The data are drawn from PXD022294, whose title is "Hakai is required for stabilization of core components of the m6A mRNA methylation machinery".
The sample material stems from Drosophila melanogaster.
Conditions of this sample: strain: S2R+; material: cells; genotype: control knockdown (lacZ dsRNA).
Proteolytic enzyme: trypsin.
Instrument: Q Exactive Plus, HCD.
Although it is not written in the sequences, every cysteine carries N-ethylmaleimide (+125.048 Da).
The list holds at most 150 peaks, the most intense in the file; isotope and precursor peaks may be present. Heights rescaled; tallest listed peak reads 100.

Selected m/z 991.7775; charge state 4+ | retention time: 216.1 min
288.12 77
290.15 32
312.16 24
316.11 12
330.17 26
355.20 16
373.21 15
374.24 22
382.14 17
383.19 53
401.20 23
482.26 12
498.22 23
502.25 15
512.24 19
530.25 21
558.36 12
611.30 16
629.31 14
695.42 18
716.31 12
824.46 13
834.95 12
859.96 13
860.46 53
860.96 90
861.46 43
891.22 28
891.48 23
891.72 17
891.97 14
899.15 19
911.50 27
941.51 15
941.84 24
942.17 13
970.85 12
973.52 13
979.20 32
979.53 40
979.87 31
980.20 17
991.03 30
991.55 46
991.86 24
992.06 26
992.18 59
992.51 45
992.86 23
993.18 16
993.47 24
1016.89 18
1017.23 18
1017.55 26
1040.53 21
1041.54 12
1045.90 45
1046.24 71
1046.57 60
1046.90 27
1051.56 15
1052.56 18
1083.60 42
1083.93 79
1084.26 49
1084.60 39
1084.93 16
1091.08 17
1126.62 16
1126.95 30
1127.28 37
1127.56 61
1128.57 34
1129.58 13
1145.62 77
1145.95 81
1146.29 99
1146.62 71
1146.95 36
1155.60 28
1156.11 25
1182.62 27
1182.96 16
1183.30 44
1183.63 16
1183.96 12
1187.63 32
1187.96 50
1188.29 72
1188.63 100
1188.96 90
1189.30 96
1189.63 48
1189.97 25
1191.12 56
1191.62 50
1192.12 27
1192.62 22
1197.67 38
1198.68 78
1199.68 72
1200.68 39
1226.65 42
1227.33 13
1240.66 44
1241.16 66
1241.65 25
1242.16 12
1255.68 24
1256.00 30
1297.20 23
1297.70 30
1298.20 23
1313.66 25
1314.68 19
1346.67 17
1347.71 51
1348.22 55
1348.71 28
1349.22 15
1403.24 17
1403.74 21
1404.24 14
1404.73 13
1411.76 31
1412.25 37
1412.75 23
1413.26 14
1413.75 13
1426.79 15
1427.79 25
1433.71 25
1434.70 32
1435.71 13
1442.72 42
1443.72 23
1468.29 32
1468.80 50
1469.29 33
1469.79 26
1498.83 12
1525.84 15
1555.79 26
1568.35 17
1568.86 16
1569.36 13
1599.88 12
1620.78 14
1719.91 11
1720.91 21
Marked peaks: y31^3+ 13C2 at 1146.29, y31^3+ 13C at 1145.95, y29^3+ 13C at 1083.93, b3 at 288.12, y31^3+ at 1145.62, y31^3+ 13C3 at 1146.62, y28^3+ 13C at 1046.24, y22^2+ 13C at 1241.16, y10 at 1127.56, y28^3+ 13C2 at 1046.57, y21^2+ at 1191.12, y24^2+ 13C at 1348.22, b4-H2O at 383.19, y24^2+ at 1347.71, y26^2+ 13C at 1468.80, y21^2+ 13C at 1191.62, y29^3+ 13C2 at 1084.26, y28^3+ at 1045.90, y22^2+ at 1240.66, y13 at 1442.72, y11 at 1226.65, y29^3+ at 1083.60, y26^3+ 13C at 979.53, y29^3+ 13C3 at 1084.60, y25^2+ 13C at 1412.25, y30^3+ 13C2 at 1127.28, y10 13C at 1128.57, y26^2+ 13C2 at 1469.29, y26^2+ at 1468.29, y26^3+ at 979.20, y26^3+ 13C2 at 979.87, y25^2+ at 1411.76, y23^2+ 13C at 1297.70, y30^3+ 13C at 1126.95, y24^2+ 13C2 at 1348.71, y20^2+ at 1155.60, y28^3+ 13C3 at 1046.90, y8 at 911.50, y21-NH3^2+ at 1182.62, y21^2+ 13C2 at 1192.12, y14 at 1555.79, int(ESL) at 330.17, y27^3+ 13C2 at 1017.55, y26^2+ 13C3 at 1469.79, y22^2+ 13C2 at 1241.65, y12 at 1313.66, y20^2+ 13C at 1156.11, int(ESL-H2O) at 312.16, y25^3+ 13C at 941.84, b4 at 401.20, y23^2+ 13C2 at 1298.20, y25^2+ 13C2 at 1412.75, y13 13C at 1443.72, y23^2+ at 1297.20, y21^2+ 13C3 at 1192.62, y3 at 374.24, y25-NH3^2+ 13C at 1403.74, y9 at 1040.53, b5 at 530.25, y12 13C at 1314.68, b5-H2O at 512.24, y6 at 695.42, y27^3+ 13C at 1017.23, y27^3+ at 1016.89, y25-NH3^2+ at 1403.24, y19^2+ at 1091.08, y26^3+ 13C3 at 980.20, y28^2+ at 1568.35, y28^2+ 13C at 1568.86, y30^3+ at 1126.62, y24^2+ 13C3 at 1349.22, y25^3+ at 941.51, a4 at 373.21, a5 at 502.25, y25-NH3^2+ 13C2 at 1404.24, y25^2+ 13C3 at 1413.26, y10 13C2 at 1129.58, y25-NH3^2+ 13C3 at 1404.73, y7 at 824.46, y25^3+ 13C2 at 942.17, y28^2+ 13C2 at 1569.36, y5 at 558.36, y22^2+ 13C3 at 1242.16, y9 13C at 1041.54, int(EGE) at 316.11, b7 at 716.31, y15^2+ at 834.95
Best candidate: AESLEGELSILQTLVAEQKQQLIESVSESEHALNLK
Conf.: confident, 99%
Runners-up: none
Modifications: none
Molecular formula: C171H287N45O62
Error: +3.0 ppm
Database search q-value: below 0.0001
From protein: Protein lava lamp (lva, Q8MSS1)
Location: 969-1004
Neutral mass: 3963.081 Da
Order not fixed by the main ion series: A1-S3, Q18-Q21, A32-L33, N34-K36